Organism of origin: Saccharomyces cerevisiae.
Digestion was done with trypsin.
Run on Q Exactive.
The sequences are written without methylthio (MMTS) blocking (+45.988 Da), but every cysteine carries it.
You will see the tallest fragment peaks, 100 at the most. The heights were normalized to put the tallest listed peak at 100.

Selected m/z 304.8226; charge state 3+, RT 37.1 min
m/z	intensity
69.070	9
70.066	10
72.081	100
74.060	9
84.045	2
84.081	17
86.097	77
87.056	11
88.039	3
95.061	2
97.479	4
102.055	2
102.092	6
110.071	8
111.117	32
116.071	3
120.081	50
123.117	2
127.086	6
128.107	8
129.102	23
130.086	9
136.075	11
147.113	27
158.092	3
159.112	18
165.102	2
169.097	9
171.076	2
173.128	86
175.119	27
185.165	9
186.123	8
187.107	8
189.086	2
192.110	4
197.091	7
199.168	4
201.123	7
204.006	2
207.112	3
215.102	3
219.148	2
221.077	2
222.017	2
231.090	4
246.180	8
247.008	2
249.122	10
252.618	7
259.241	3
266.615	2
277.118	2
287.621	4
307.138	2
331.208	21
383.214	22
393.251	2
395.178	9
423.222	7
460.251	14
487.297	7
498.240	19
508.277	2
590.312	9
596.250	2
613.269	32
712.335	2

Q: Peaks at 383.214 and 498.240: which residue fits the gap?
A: Between the peaks lies a gap of 115.026, matching aspartate (D), for which the residue mass is 115.027.

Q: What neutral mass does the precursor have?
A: The expression (m/z − 1.00728) × 3 evaluates to 911.446 Da.

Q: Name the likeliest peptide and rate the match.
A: SIVDDAHR (confident)

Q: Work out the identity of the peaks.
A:
* 175.12 = y1
* 383.21 = y3
* 192.11 = y3++
* 498.24 = y4
* 613.27 = y5
* 307.14 = y5++
* 712.34 = y6
* 201.12 = b2
* 158.09 = y1-NH3
* 173.13 = a2
* 187.11 = internal VD-CO
* 215.10 = internal VD
* 72.08 = imm V
* 86.10 = imm L/I
* 88.04 = imm D
* 110.07 = imm H